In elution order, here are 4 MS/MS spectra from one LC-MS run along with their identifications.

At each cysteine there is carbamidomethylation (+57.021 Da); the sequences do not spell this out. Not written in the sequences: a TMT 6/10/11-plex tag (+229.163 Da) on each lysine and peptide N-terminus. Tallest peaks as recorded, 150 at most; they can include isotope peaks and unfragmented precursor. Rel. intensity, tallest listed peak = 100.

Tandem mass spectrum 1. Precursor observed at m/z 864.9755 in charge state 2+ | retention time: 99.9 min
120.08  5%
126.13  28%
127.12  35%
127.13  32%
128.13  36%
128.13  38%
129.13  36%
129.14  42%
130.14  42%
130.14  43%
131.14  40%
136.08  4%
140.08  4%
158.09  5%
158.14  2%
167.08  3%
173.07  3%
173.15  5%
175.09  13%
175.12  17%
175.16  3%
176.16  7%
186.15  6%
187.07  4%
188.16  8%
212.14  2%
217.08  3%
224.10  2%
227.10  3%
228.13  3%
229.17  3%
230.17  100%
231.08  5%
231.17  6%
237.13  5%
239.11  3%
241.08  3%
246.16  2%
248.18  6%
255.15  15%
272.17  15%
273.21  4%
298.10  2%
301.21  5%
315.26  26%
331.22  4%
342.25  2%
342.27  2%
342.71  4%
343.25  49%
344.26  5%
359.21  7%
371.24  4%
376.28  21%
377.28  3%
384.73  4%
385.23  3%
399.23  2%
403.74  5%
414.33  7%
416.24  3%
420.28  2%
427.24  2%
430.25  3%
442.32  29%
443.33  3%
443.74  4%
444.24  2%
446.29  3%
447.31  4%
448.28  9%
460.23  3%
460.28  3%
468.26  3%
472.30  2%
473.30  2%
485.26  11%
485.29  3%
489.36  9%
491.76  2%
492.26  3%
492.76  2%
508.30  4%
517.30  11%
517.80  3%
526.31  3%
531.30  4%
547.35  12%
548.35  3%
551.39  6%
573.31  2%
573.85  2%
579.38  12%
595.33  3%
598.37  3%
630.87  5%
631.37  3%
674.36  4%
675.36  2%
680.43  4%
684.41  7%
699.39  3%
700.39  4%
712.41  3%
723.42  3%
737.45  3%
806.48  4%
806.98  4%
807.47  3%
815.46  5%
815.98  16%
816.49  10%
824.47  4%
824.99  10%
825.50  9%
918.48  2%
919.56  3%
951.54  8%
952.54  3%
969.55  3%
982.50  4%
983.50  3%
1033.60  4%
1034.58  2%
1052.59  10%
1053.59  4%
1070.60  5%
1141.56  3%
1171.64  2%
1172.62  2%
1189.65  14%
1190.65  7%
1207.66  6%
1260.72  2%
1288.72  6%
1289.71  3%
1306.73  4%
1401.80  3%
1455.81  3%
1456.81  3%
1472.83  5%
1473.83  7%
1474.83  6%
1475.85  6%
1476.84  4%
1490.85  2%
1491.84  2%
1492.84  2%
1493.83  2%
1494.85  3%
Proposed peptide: LVHTGS(ph)LNINVPR
Reliability: secure, 98%
Backbone bonds with an ion: 11 of 12; Taxon: Mus musculus
Ion assignments: 175.12 -> y1+, 272.17 -> y2+, 371.24 -> y3+, 485.29 -> y4+, 598.37 -> y5+, 712.41 -> y6+, 343.25 -> b1+, 442.32 -> b2+, 579.38 -> b3+, 680.43 -> b4+, 737.45 -> b5+, 158.09 -> y1-NH3+, 255.15 -> y2-NH3+, 468.26 -> y4-NH3+, 951.54 -> y9-H3PO4+, 1052.59 -> y10-H3PO4+, 1189.65 -> y11-H3PO4+, 595.33 -> y11-H3PO4++, 1288.72 -> y12-H3PO4+, 806.48 -> b6-H3PO4+, 403.74 -> b6-H3PO4++, 919.56 -> b7-H3PO4+, 460.28 -> b7-H3PO4++, 1033.60 -> b8-H3PO4+, 517.30 -> b8-H3PO4++, 573.85 -> b9-H3PO4++, 1260.72 -> b10-H3PO4+, 630.87 -> b10-H3PO4++, 315.26 -> a1+, 414.33 -> a2+, 551.39 -> a3+, 815.98 -> precursor-H3PO4++, 228.13 -> internal LN, 237.13 -> internal VH, 239.11 -> internal HT, 230.17 -> tag ion, 126.13 -> reporter, 127.12 -> reporter, 127.13 -> reporter, 128.13 -> reporter, 128.13 -> reporter, 129.13 -> reporter, 129.14 -> reporter, 130.14 -> reporter, 130.14 -> reporter, 131.14 -> reporter, 231.17 -> tag ion isotope, 344.26 -> b1+ isotope, 443.33 -> b2+ isotope, 517.80 -> b8-H3PO4++ isotope, 631.37 -> b10-H3PO4++ isotope, 816.49 -> precursor-H3PO4++ isotope, 952.54 -> y9-H3PO4+ isotope, 1053.59 -> y10-H3PO4+ isotope, 1190.65 -> y11-H3PO4+ isotope, 1289.71 -> y12-H3PO4+ isotope

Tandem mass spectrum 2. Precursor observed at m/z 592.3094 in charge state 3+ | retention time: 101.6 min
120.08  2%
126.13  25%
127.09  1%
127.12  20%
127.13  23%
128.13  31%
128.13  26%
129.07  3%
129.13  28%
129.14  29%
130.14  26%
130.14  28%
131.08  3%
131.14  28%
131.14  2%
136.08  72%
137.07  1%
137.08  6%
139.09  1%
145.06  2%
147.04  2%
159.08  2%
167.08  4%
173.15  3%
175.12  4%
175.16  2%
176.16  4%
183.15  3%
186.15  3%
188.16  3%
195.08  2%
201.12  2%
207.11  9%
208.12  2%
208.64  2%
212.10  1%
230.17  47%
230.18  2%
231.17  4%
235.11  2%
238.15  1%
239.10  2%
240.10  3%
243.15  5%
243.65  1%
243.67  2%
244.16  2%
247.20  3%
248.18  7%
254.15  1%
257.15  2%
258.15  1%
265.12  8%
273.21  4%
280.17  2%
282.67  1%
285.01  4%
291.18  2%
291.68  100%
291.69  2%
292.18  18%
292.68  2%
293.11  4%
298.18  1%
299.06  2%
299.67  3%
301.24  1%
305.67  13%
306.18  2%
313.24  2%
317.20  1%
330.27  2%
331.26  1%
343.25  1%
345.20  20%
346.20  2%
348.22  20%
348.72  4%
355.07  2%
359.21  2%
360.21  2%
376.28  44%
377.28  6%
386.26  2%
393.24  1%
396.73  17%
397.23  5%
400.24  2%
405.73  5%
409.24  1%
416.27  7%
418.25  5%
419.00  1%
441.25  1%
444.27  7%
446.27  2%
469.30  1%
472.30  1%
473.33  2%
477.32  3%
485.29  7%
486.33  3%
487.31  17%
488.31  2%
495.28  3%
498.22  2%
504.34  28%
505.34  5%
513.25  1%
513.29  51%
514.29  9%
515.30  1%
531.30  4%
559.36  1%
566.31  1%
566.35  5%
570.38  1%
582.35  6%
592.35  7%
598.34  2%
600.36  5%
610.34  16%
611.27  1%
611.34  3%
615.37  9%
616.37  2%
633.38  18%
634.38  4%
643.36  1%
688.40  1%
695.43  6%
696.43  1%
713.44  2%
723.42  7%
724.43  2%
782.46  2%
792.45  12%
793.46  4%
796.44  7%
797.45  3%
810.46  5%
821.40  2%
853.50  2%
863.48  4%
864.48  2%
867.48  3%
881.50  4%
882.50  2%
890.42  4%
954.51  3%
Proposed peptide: DVS(ph)PLSAYEQK
Reliability: secure, 99%
Backbone bonds with an ion: 9 of 10; Taxon: Mus musculus
Ion assignments: 376.28 -> y1+, 504.34 -> y2+, 633.38 -> y3+, 796.44 -> y4+, 867.48 -> y5+, 954.51 -> y6+, 345.20 -> b1+, 444.27 -> b2+, 611.27 -> b3+, 821.40 -> b5+, 486.33 -> y2-H2O+, 487.31 -> y2-NH3+, 244.16 -> y2-NH3++, 615.37 -> y3-H2O+, 513.29 -> b3-H3PO4+, 610.34 -> b4-H3PO4+, 723.42 -> b5-H3PO4+, 810.46 -> b6-H3PO4+, 890.42 -> b6-H2O+, 881.50 -> b7-H3PO4+, 317.20 -> a1+, 416.27 -> a2+, 131.08 -> internal SA-CO, 159.08 -> internal SA, 201.12 -> internal LS, 207.11 -> internal AY-CO, 235.11 -> internal AY, 265.12 -> internal YE-CO, 280.17 -> internal PLS-H2O, 293.11 -> internal YE, 298.18 -> internal PLS, 136.08 -> immonium Y, 230.17 -> tag ion, 126.13 -> reporter, 127.12 -> reporter, 127.13 -> reporter, 128.13 -> reporter, 128.13 -> reporter, 129.13 -> reporter, 129.14 -> reporter, 130.14 -> reporter, 130.14 -> reporter, 131.14 -> reporter, 131.14 -> reporter, 137.08 -> immonium Y isotope, 208.12 -> internal AY-CO isotope, 231.17 -> tag ion isotope, 346.20 -> b1+ isotope, 377.28 -> y1+ isotope, 488.31 -> y2-NH3+ isotope, 505.34 -> y2+ isotope, 514.29 -> b3-H3PO4+ isotope, 611.34 -> b4-H3PO4+ isotope, 616.37 -> y3-H2O+ isotope, 634.38 -> y3+ isotope, 724.43 -> b5-H3PO4+ isotope, 797.45 -> y4+ isotope, 882.50 -> b7-H3PO4+ isotope

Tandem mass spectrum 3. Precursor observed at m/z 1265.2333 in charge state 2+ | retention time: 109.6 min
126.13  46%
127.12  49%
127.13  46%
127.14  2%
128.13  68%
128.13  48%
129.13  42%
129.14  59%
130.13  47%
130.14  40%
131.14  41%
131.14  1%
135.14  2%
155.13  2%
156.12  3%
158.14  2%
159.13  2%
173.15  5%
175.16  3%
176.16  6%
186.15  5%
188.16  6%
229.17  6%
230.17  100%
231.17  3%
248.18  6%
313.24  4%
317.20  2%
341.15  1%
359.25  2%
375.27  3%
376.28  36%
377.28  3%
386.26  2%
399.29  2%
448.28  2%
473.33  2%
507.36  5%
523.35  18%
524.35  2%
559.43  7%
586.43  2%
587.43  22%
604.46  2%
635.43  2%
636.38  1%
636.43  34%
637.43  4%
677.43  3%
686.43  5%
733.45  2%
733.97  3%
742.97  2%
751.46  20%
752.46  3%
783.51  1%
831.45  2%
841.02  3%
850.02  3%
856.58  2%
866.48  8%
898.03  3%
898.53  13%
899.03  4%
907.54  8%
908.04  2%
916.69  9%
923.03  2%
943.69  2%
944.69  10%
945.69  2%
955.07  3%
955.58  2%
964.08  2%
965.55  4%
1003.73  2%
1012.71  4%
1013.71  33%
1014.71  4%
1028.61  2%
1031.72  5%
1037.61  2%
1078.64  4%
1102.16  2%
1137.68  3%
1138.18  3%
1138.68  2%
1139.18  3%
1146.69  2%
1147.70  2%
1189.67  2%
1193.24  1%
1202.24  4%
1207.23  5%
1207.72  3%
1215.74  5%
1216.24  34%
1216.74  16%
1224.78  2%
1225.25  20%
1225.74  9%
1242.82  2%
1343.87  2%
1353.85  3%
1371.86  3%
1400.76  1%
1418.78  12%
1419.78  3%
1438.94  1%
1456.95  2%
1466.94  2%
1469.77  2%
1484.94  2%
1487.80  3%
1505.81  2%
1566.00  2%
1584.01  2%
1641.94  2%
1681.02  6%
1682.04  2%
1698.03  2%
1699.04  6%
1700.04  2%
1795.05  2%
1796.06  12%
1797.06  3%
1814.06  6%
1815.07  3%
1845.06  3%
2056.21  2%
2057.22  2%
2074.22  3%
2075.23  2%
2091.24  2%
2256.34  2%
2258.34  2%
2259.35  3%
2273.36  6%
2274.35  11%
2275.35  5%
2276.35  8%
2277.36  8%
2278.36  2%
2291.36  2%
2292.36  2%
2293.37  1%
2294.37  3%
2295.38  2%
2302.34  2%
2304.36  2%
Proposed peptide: KKS(ph)PNELVDDLFK
Reliability: secure, 99%
Backbone bonds with an ion: 10 of 12; Taxon: Mus musculus
Ion assignments: 376.28 -> y1+, 523.35 -> y2+, 636.43 -> y3+, 751.46 -> y4+, 866.48 -> y5+, 965.55 -> y6+, 1078.64 -> y7+, 1418.78 -> y10+, 587.43 -> b1+, 944.69 -> b2+, 359.25 -> y1-NH3+, 733.45 -> y4-H2O+, 1189.67 -> y8-H2O+, 1400.76 -> y10-H2O+, 1487.80 -> y11-H3PO4+, 1845.06 -> y12-H3PO4+, 923.03 -> y12-H3PO4++, 1013.71 -> b3-H3PO4+, 1353.85 -> b6-H3PO4+, 677.43 -> b6-H3PO4++, 1466.94 -> b7-H3PO4+, 733.97 -> b7-H3PO4++, 1566.00 -> b8-H3PO4+, 783.51 -> b8-H3PO4++, 1681.02 -> b9-H3PO4+, 841.02 -> b9-H3PO4++, 1796.06 -> b10-H3PO4+, 898.53 -> b10-H3PO4++, 955.07 -> b11-H3PO4++, 2056.21 -> b12-H3PO4+, 1028.61 -> b12-H3PO4++, 559.43 -> a1+, 916.69 -> a2+, 1216.24 -> precursor-H3PO4++, 341.15 -> internal PNE, 230.17 -> tag ion, 126.13 -> reporter, 127.12 -> reporter, 127.13 -> reporter, 127.14 -> reporter, 128.13 -> reporter, 128.13 -> reporter, 129.13 -> reporter, 129.14 -> reporter, 130.13 -> reporter, 130.14 -> reporter, 131.14 -> reporter, 131.14 -> reporter, 231.17 -> tag ion isotope, 377.28 -> y1+ isotope, 524.35 -> y2+ isotope, 637.43 -> y3+ isotope, 752.46 -> y4+ isotope, 899.03 -> b10-H3PO4++ isotope, 945.69 -> b2+ isotope, 955.58 -> b11-H3PO4++ isotope, 1014.71 -> b3-H3PO4+ isotope, 1216.74 -> precursor-H3PO4++ isotope, 1419.78 -> y10+ isotope, 1797.06 -> b10-H3PO4+ isotope, 2057.22 -> b12-H3PO4+ isotope

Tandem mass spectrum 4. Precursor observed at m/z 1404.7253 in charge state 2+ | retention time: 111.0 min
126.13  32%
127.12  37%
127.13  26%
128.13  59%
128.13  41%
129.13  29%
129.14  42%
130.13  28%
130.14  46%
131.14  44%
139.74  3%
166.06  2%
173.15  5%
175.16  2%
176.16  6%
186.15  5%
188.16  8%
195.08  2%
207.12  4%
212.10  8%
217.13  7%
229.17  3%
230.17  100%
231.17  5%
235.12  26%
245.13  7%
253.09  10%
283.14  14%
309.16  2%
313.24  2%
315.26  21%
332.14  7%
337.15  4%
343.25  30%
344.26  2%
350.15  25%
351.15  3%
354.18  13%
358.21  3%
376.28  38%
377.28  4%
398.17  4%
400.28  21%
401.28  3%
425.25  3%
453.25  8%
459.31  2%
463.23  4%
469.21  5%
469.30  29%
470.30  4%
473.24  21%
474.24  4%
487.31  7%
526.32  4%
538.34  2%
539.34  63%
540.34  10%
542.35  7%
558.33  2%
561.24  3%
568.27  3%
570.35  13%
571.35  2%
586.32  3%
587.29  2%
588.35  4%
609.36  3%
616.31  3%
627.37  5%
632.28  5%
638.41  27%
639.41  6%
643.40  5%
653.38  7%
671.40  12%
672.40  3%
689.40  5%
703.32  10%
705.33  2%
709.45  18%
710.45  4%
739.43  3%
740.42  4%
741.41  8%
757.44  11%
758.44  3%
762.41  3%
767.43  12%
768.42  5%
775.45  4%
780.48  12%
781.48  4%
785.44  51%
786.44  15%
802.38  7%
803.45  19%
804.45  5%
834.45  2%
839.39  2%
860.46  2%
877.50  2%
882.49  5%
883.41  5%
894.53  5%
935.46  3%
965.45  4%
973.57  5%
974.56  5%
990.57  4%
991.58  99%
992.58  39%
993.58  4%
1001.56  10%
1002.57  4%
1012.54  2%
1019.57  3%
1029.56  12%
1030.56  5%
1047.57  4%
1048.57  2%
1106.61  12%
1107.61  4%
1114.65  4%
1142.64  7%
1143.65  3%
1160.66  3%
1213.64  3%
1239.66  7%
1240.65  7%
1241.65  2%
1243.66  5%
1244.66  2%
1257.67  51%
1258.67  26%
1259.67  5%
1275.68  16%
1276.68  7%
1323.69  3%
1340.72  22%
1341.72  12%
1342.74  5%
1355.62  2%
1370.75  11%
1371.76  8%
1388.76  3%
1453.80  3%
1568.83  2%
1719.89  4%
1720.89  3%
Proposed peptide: IGSTT(ph)NPFLDIPHDPNAAVYK
Reliability: probable, 95%
Backbone bonds with an ion: 17 of 20; Taxon: Mus musculus
Ion assignments: 376.28 -> y1+, 539.34 -> y2+, 638.41 -> y3+, 709.45 -> y4+, 780.48 -> y5+, 894.53 -> y6+, 991.58 -> y7+, 1106.61 -> y8+, 1243.66 -> y9+, 1340.72 -> y10+, 1453.80 -> y11+, 1568.83 -> y12+, 343.25 -> b1+, 400.28 -> b2+, 487.31 -> b3+, 588.35 -> b4+, 883.41 -> b6+, 877.50 -> y6-NH3+, 974.56 -> y7-NH3+, 1323.69 -> y10-NH3+, 469.30 -> b3-H2O+, 570.35 -> b4-H2O+, 671.40 -> b5-H3PO4+, 785.44 -> b6-H3PO4+, 882.49 -> b7-H3PO4+, 1029.56 -> b8-H3PO4+, 1142.64 -> b9-H3PO4+, 1257.67 -> b10-H3PO4+, 1370.75 -> b11-H3PO4+, 1719.89 -> b14-H3PO4+, 860.46 -> b14-H3PO4++, 315.26 -> a1+, 459.31 -> a3+, 207.12 -> internal PH-CO, 212.10 -> internal NP, 217.13 -> internal PF-CO, 235.12 -> internal PH, 245.13 -> internal PF, 253.09 -> internal HD, 283.14 -> internal PNA, 350.15 -> internal PHD, 354.18 -> internal PNAA, 358.21 -> internal PFL, 398.17 -> internal DPNA, 453.25 -> internal PNAAV, 463.23 -> internal DIPH, 473.24 -> internal PFLD, 561.24 -> internal PHDPN, 586.32 -> internal PFLDI, 616.31 -> internal PNAAVY, 632.28 -> internal PHDPNA, 230.17 -> tag ion, 126.13 -> reporter, 127.12 -> reporter, 127.13 -> reporter, 128.13 -> reporter, 128.13 -> reporter, 129.13 -> reporter, 129.14 -> reporter, 130.13 -> reporter, 130.14 -> reporter, 131.14 -> reporter, 231.17 -> tag ion isotope, 344.26 -> b1+ isotope, 351.15 -> internal PHD isotope, 377.28 -> y1+ isotope, 401.28 -> b2+ isotope, 470.30 -> b3-H2O+ isotope, 474.24 -> internal PFLD isotope, 540.34 -> y2+ isotope, 571.35 -> b4-H2O+ isotope, 639.41 -> y3+ isotope, 672.40 -> b5-H3PO4+ isotope, 710.45 -> y4+ isotope, 781.48 -> y5+ isotope, 786.44 -> b6-H3PO4+ isotope, 992.58 -> y7+ isotope, 993.58 -> y7+ 2nd isotope, 1030.56 -> b8-H3PO4+ isotope, 1107.61 -> y8+ isotope, 1143.65 -> b9-H3PO4+ isotope, 1244.66 -> y9+ isotope, 1258.67 -> b10-H3PO4+ isotope, 1259.67 -> b10-H3PO4+ 2nd isotope, 1341.72 -> y10+ isotope, 1371.76 -> b11-H3PO4+ isotope, 1720.89 -> b14-H3PO4+ isotope

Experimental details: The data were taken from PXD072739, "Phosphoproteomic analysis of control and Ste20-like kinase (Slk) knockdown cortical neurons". The biological source of the sample is Mus musculus. The study asks which phosphorylation sites in mouse cortical neurons depend on the kinase SLK. Cultured neurons were transduced with control or shRNA against Slk lentivirus (5 replicates each), TMT10plex-labelled, combined, phospho-enriched and fractionated, so each run holds all conditions mixed. Sample conditions: material: cultured cortical neurons; time: 14-15 days in vitro; medium: Basal Medium Eagle with B-27, FBS, glucose, L-glutamine; extract: phosphopeptide enrichment; mixed conditions: control vector (channels 126-128C) and Slk knockdown shRNA (channels 129N-131). Proteins were digested with trypsin. Note that the data were acquired on Q Exactive with HCD fragmentation.